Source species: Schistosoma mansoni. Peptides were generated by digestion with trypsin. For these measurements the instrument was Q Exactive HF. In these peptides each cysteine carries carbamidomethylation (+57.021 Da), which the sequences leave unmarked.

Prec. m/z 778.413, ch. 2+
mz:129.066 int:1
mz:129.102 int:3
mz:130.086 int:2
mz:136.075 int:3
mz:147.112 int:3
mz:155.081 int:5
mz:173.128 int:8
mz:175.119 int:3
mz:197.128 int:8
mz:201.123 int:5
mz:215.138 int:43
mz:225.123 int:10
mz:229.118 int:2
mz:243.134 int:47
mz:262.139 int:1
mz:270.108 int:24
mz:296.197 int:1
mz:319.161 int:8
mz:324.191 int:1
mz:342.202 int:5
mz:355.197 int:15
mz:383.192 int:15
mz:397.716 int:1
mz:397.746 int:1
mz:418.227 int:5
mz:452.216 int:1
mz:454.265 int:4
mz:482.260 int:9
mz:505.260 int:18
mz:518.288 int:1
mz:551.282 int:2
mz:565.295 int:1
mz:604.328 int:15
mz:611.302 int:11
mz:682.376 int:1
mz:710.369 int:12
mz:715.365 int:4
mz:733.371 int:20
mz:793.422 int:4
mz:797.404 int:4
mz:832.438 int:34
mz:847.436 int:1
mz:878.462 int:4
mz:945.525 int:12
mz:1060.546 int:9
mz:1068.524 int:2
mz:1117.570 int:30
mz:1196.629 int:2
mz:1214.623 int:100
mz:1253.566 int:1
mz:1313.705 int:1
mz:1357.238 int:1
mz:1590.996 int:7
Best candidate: ELVPGDIVEVSVGDK
Confidence in the match: 99%
Alternative assignments: n/a
Modified residues: none
Monoisotopic mass: 1554.8141 Da
Explained intensity: 84%
Cleavages seen: 13 of 14
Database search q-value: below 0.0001
Neutral mass: 1554.811 Da
Stretches of unproven order: E1-L2
Assigned peaks: 147.112 y(1), 262.139 y(2), 319.161 y(3), 418.227 y(4), 505.260 y(5), 604.328 y(6), 733.371 y(7), 832.438 y(8), 945.525 y(9), 1060.546 y(10), 1117.570 y(11), 1214.623 y(12), 243.134 b(2), 342.202 b(3), 611.302 b(6), 129.102 y(1)-H2O, 130.086 y(1)-NH3, 715.365 y(7)-H2O, 225.123 b(2)-H2O, 324.191 b(3)-H2O, 215.138 a(2), 155.081 internal-PG, 197.128 internal-VP, 201.123 internal-DI-CO, 229.118 internal-DI, 270.108 internal-PGD, 383.192 internal-PGDI, 482.260 internal-PGDIV